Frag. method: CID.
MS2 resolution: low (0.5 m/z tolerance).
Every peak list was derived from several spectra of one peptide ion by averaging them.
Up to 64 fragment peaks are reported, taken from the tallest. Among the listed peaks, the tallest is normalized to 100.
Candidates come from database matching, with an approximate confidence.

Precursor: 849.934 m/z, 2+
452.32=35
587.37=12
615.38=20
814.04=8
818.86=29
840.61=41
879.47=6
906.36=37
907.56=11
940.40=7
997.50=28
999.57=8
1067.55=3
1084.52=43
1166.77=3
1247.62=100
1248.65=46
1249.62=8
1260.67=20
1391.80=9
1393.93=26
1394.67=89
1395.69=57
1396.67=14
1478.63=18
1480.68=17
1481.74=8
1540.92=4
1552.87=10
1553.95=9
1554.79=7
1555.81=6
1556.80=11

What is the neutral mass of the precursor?
By the relation M = (m/z − 1.00728) × 2, M is 1697.853 Da.

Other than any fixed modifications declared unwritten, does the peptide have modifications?
Yes, the peptide has an iTRAQ 8-plex tag on the N-terminus and carbamidomethylation on C9.

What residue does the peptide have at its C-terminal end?
Arginine [R].

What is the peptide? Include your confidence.
[iTRAQ8plex]-FYSGFPVYC[Carbamidomethyl]VR, probability 99%

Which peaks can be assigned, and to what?
1247.62 -> y10, 1248.65 -> y10 13C, 1084.52 -> y9, 840.61 -> prec-H2O++, 906.36 -> b5, 452.32 -> b1, 997.50 -> y8, 615.38 -> b2, 587.37 -> a2, 940.40 -> y7, 1067.55 -> y9-NH3

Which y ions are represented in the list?
y7, y8, y9 and y10.

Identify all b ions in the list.
b1, b2 and b5.

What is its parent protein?
Mitochondrial dicarboxylate/tricarboxylate transporter DTC (DTC, Q9C5M0), residues 264 to 274.

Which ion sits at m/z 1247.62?
Peak m/z 1247.62 -> y10: the last 10 residues (YSGFPVYCVR), charge 1+.